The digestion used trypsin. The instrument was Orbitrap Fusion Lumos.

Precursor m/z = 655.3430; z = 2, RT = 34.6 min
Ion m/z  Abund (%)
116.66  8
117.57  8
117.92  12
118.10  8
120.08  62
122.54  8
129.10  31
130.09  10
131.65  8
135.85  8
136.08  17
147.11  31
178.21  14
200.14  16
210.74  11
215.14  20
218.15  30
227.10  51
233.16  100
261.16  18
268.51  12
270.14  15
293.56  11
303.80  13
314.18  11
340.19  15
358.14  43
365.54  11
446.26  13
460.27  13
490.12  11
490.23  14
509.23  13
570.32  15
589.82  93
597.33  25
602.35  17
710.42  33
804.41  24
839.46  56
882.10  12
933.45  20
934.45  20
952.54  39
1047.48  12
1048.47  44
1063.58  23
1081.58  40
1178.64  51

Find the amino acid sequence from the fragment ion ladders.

Precursor m/z = 655.3430, charge = 2+, neutral mass = 1308.671 Da.

y ladder from the C-terminus, baseline water + proton = 19.018:
y1 147.11: +128.09 = K
y2 218.15: +71.04 = A
y4 460.27: +242.12 = possibly E + L/I, or K + N, or N + Q
y5 597.33: +137.06 = H
y6 710.42: +113.09 = L/I
y7 839.46: +129.04 = E
y8 952.54: +113.08 = L/I
y9 1081.58: +129.04 = E
y10 1178.64: +97.06 = P
Remaining mass between the last y ion and MH+: 131.04 = M

These singly charged ions give only part of the sequence: MPELELH(242.12 Da)AK. I and L are not distinguished.

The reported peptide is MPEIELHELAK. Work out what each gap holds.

EL accounts for the 242.12 gap (calc. 242.127).
Peptide mass: 1308.675 Da (calculated).

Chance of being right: 99%
Fragment assignments:
147.11 y1
218.15 y2
460.27 y4
597.33 y5
710.42 y6
839.46 y7
952.54 y8
1081.58 y9
1178.64 y10
589.82 y10++
358.14 b3
490.23 b8++
129.10 y1-H2O
130.09 y1-NH3
200.14 y2-H2O
1063.58 y9-H2O
227.10 internal PE
340.19 internal PEI
509.23 internal ELHE